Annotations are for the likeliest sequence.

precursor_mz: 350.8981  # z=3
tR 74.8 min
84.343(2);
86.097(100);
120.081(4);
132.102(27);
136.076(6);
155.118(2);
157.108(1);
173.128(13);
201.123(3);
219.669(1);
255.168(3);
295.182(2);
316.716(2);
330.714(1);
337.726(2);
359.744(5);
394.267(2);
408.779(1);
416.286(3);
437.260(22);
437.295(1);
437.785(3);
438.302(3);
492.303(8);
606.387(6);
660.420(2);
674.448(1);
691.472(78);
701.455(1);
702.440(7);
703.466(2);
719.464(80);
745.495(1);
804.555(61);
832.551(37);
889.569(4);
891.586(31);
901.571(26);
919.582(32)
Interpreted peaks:
132.10  y1
255.17  b4²⁺
606.39  b5
719.46  b6
832.55  b7
919.58  b8
201.12  y2-H2O
492.30  b4-NH3
295.18  b5-NH3²⁺
701.46  b6-H2O
702.44  b6-NH3
901.57  b8-H2O
691.47  a6
804.56  a7
891.59  a8
86.10  imm. L/I
Match: RPRVPLISI
Confidence: near certain, 99%
PTMs: none
Calculated mass: 1049.6709 Da
Share of listed intensity explained: 86%
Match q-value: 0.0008
Order not shown by the fragments: R1-V4

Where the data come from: The analysed material came from Homo sapiens. Conditions of this sample: extract: MHC class I immunoprecipitated peptides. The peptides were not produced by a protease digestion step. MS used: orbitrap.